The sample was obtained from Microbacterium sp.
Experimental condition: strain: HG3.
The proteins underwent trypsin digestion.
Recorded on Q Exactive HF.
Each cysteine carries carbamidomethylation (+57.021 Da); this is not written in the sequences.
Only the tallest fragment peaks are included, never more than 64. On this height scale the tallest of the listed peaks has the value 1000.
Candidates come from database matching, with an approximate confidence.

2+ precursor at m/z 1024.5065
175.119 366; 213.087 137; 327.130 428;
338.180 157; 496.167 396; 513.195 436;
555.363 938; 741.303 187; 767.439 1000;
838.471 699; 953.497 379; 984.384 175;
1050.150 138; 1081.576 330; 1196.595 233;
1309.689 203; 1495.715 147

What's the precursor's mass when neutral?
With 1.00728 as the proton mass, (m/z − 1.00728) × 2 = 2046.998 Da.

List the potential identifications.
[Acetyl]-ALPDNGELDQDAPDGPLLR, probability 90%

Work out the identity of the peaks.
y1 = 175.12, internal PD = 213.09, internal PDN = 327.13, internal PDNGE = 513.20, y5 = 555.36, y7 = 767.44, y8 = 838.47, y9 = 953.50, y10 = 1081.58, y11 = 1196.60, y12 = 1309.69, y14 = 1495.72

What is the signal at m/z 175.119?
Assignment for m/z 175.119: y1, i.e. the last residue (R), charge 1+.

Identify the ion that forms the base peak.
m/z 767.439 corresponds to y7, i.e. the last 7 residues (PDGPLLR), charge 1+.

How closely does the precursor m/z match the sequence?
The calculated value is m/z 1024.5002, and the resulting error is +6.2 ppm.